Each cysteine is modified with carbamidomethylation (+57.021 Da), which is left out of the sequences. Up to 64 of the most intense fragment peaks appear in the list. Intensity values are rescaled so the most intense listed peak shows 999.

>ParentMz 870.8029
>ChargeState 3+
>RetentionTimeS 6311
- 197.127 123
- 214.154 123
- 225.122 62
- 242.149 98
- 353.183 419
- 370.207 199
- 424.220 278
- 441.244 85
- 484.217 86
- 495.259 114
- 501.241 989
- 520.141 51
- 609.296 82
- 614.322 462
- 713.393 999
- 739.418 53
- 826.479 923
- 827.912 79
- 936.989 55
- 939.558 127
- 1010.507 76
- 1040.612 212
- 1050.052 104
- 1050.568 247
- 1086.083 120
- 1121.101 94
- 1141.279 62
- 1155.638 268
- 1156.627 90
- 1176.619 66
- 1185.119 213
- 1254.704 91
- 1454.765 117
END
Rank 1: QLQAAGGISAMKEAVDTLIVIPNDR 99%
Calculated monoisotopic mass: 2609.3847 Da
Error: +0.8 ppm
Explained intensity: 91%
Backbone bonds with an ion: 14 of 24
Protein match: Cell division protein FtsZ (ftsZ, P17865)
Position in protein: 144-168
Taxon: Bacillus subtilis
Residues whose order the peaks leave open: Q1-L2, G6-I8, S9-K12, E13-A14, P22-R25
Assigned peaks: {"214.154": "a2", "225.122": "b2-17", "242.149": "b2", "353.183": "b3-17", "370.207": "b3", "424.220": "b4-17", "441.244": "b4", "484.217": "y4-17", "495.259": "b5-17", "501.241": "y4", "609.296": "b7-17", "614.322": "y5", "713.393": "y6", "739.418": "b8", "826.479": "y7", "827.912": "b17-17^2+", "939.558": "y8", "1010.507": "b11-18", "1040.612": "y9", "1050.052": "y20^2+", "1121.101": "y22^2+", "1155.638": "y10", "1156.627": "b12", "1176.619": "y23-17^2+", "1185.119": "y23^2+", "1254.704": "y11", "1454.765": "y13"}

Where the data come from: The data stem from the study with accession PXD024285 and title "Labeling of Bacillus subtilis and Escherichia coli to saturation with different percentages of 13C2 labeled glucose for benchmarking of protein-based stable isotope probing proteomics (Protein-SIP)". The study's record names Escherichia coli and Bacillus subtilis subsp. subtilis 6051-HGW. Sample details: strain: ATCC 6051; material: cells; medium: Bacillus minimal medium with glucose; treatment: glucose-2-13C labeling; dose: 0% 13C2 glucose (natural abundance). Peptides were produced with trypsin as the protease. Recorded with HCD fragmentation (instrument: Q Exactive Plus).